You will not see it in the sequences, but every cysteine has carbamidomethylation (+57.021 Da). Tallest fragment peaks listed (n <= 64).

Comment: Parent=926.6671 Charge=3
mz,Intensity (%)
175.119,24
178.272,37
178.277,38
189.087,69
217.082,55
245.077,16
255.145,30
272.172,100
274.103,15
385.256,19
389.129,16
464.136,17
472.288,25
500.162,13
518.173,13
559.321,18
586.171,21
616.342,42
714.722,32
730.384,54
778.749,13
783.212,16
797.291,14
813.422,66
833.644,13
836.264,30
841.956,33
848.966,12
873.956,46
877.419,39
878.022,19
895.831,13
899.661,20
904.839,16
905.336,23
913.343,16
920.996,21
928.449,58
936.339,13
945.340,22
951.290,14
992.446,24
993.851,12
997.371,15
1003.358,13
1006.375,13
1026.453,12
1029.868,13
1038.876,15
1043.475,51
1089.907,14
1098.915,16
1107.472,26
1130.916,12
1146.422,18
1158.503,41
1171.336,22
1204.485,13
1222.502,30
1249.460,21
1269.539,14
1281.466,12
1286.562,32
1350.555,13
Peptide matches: {"SEGDEGQADEDEQQDDDM[+15.9949]NGSSLPR with a calcium ion in place of two protons (+37.947 Da) (unlocalised)": 0.90}
Peaks accounted for:
175.119,y1
272.172,y2
385.256,y3
472.288,y4
559.321,y5
616.342,y6
730.384,y7
877.419,y8
992.446,y9
1107.472,y10
1222.502,y11
1350.555,y12
945.340,y16++
1130.916,y20++
1281.466,y23++
217.082,b2
274.103,b3
389.129,b4
518.173,b5
1171.336,b11
255.145,y2-NH3
813.422,y8-CH4SO
928.449,y9-CH4SO
1043.475,y10-CH4SO
1158.503,y11-CH4SO
1204.485,y11-H2O
1286.562,y12-CH4SO
913.343,y16-CH4SO++
936.339,y16-H2O++
993.851,y17-H2O++
1029.868,y18-NH3++
1098.915,y20-CH4SO++
1249.460,y23-CH4SO++
500.162,b5-H2O
189.087,a2
905.336,precursor-CH4SO+++
920.996,precursor-NH3+++
245.077,internal DE

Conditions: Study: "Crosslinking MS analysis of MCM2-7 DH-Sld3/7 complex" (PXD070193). In terms of species, the sample is from Saccharomyces cerevisiae. Experimental condition: run type: fraction series; material: purified MCM2-7 double hexamer-Sld3/Sld7 protein complex; treatment: BS3 crosslinking; dose: 5 mM BS3; extract: tryptic peptides, size exclusion enriched crosslinked peptides; fraction: SEC fraction 9. The peptides come from proteins digested with trypsin. Measurements were performed with Orbitrap Fusion Lumos as the instrument.